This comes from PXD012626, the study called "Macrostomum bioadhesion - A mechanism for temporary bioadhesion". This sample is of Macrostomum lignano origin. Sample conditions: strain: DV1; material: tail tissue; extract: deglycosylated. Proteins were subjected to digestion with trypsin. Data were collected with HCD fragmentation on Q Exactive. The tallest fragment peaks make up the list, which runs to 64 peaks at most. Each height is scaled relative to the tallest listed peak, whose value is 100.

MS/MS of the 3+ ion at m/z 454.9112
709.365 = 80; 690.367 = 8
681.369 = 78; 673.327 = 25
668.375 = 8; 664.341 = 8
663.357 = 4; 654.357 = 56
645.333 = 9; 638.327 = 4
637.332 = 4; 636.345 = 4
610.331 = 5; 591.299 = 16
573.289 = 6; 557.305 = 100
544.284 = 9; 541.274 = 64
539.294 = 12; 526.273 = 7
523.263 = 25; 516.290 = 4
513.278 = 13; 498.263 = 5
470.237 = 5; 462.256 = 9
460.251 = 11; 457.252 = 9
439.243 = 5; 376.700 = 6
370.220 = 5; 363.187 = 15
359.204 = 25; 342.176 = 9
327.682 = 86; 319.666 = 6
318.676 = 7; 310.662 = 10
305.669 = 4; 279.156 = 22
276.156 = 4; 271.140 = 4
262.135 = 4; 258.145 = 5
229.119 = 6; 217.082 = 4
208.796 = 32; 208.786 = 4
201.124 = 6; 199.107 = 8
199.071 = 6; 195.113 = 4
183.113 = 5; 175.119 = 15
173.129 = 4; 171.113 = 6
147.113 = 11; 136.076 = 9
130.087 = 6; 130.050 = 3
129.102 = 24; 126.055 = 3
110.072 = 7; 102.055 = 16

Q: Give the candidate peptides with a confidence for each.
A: RPAESPAPPTPSR
Match probability: 99%

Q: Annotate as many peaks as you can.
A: 175.119 y1 | 359.204 y3 | 460.251 y4 | 557.305 y5 | 279.156 y5²⁺ | 654.357 y6 | 327.682 y6²⁺ | 541.274 b5 | 271.140 b5²⁺ | 638.327 b6 | 319.666 b6²⁺ | 709.365 b7 | 342.176 y3-NH3 | 539.294 y5-H2O | 636.345 y6-H2O | 637.332 y6-NH3 | 318.676 y6-H2O²⁺ | 523.263 b5-H2O | 262.135 b5-H2O²⁺ | 310.662 b6-H2O²⁺ | 513.278 a5 | 610.331 a6 | 681.369 a7 | 171.113 int. PT-CO | 195.113 int. PP | 199.071 int. ES-H2O | 199.107 int. PT | 217.082 int. ES | 102.055 imm E

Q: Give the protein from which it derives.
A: DEK-C domain-containing protein (BOX15_Mlig024736g3, A0A267FSD7), residues 86 to 98; it is shared, with other genes numbering 4.

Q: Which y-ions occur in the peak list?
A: y1, y3, y4, y5 and y6.

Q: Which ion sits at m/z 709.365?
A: At m/z 709.365: b7, corresponding to the first 7 residues (RPAESPA), charge 1+.